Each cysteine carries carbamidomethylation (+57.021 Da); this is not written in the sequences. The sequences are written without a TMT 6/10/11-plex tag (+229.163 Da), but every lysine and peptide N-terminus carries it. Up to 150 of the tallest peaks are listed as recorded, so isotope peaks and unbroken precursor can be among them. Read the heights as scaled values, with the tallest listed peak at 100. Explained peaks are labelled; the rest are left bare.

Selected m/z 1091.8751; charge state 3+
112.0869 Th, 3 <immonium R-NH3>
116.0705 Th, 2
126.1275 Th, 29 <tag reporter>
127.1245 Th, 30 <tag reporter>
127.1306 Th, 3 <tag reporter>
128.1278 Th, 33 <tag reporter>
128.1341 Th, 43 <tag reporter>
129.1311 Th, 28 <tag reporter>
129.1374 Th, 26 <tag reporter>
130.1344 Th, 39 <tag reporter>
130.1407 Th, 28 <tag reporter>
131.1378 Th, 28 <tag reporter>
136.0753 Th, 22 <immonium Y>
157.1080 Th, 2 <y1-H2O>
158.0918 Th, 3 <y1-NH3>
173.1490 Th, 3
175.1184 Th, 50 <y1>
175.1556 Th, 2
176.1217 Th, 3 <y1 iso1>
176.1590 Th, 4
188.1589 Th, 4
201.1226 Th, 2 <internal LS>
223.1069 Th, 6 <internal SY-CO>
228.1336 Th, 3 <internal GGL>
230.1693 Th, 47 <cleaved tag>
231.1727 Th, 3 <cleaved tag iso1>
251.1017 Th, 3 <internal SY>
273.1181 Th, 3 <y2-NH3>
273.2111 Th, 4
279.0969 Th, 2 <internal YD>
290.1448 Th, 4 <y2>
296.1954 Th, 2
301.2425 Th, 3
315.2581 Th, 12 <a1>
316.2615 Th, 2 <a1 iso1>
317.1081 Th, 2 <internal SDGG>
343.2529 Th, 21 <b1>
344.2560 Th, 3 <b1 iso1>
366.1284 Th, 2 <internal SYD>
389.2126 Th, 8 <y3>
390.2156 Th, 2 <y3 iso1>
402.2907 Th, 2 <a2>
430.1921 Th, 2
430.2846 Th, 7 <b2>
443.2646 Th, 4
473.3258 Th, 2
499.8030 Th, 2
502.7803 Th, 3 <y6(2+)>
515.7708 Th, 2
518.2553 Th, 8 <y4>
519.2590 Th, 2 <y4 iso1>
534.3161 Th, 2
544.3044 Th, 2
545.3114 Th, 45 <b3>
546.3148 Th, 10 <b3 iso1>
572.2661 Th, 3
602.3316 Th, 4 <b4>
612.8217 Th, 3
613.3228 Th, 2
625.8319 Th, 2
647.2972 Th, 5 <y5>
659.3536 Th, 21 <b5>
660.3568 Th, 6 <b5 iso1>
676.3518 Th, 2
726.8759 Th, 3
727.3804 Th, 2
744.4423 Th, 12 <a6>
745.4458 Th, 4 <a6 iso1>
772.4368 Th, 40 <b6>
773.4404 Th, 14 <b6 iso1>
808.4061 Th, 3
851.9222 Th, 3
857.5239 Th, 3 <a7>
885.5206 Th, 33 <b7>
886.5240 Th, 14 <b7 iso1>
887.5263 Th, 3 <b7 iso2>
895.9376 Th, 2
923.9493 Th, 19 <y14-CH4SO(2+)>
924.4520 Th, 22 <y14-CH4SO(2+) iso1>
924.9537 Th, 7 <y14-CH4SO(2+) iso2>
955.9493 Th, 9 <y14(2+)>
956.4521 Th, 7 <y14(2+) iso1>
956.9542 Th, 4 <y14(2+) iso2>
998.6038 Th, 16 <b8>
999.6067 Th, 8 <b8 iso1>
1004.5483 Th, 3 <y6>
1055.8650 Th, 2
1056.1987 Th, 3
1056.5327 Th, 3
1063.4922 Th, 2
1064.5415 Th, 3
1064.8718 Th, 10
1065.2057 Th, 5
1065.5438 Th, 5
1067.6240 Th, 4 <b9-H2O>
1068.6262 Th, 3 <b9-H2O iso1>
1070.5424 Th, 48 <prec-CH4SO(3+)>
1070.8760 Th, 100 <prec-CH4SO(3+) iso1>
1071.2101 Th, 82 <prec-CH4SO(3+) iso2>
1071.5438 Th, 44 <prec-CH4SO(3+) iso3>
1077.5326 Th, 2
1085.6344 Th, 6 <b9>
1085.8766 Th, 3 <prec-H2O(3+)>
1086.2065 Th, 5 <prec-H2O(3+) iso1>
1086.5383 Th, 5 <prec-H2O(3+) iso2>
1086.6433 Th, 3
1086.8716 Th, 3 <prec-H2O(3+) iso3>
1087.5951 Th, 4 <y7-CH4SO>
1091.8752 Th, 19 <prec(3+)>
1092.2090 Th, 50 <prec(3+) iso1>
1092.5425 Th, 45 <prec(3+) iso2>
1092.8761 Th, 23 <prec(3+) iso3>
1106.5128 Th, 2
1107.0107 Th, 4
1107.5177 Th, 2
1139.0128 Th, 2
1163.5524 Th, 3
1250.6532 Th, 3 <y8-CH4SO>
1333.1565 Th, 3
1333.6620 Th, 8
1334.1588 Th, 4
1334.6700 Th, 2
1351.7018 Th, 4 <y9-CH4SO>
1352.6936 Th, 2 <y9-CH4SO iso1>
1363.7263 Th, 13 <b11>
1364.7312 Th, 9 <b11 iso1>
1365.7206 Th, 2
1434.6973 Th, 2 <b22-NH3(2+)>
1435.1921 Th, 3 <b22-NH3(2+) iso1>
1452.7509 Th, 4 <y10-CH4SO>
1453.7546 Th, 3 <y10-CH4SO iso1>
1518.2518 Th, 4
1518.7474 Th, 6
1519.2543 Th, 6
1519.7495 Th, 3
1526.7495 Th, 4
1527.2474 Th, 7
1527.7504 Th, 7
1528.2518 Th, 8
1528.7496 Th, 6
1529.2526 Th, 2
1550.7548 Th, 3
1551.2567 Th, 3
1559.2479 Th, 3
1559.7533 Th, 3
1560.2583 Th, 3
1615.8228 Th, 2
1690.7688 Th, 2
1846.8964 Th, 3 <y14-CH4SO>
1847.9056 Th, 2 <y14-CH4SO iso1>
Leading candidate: LSDGGLLLSYDGSSYTTYM[+15.9949]KEEVDR (secure, 99%)
Modified residues: oxidation on M19 | Precursor error: -4.0 ppm | Explained intensity: 86% | Bonds covered: 16 of 24 | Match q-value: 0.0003 | Observed mass: 3272.603 Da

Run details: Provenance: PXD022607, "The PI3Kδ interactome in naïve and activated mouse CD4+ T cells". The sample is from Mus musculus. Experimental condition: material: CD4+ T cell blasts; extract: streptavidin affinity purification; mixed: p110δ-AviTag vs control pull-down, unstimulated vs TCR-stimulated. Digest: trypsin. Measured on Q Exactive Plus (HCD).